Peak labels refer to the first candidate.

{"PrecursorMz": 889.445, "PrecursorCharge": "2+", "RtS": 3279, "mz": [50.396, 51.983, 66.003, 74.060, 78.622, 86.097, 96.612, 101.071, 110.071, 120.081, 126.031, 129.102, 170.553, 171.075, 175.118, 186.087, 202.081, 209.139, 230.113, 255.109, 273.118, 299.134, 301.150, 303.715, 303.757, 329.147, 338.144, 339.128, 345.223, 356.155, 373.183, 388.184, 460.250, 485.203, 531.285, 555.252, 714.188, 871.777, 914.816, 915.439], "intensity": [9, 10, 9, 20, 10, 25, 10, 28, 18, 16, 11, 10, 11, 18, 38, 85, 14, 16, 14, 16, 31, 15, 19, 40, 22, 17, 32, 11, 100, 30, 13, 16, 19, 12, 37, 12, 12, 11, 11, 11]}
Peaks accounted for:
74.06	T immonium
86.10	L/I immonium
101.07	Q immonium
120.08	F immonium
175.12	y1
186.09	b2
202.08	int NS
230.11	int TQ
255.11	b3-H2O
273.12	b3
301.15	int TQA
345.22	y3
356.16	b4-H2O
388.18	int STQA
460.25	y4
485.20	b5-NH3
531.29	y5
555.25	b6-H2O
Assignment: ANSTQAFTAQNLADGLR, 90%
Molecular formula: C74H120N24O27
Explained intensity: 62%
Cleavages seen: 6 of 16
Taxon: Fructobacillus tropaeoli
Order taken from the database: A1-N2, T4-L12, G15-L16

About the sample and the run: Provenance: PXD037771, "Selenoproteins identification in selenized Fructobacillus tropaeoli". Source organism: Fructobacillus tropaeoli. Recorded for this sample: strain: CRL 2034; material: cell-free extract; medium: MRSf; time: 24 h growth; extract: size-exclusion chromatography selenium peak fraction, trypsin digest. enzyme=trypsin. Instrument and fragmentation method: Q Exactive HF, HCD.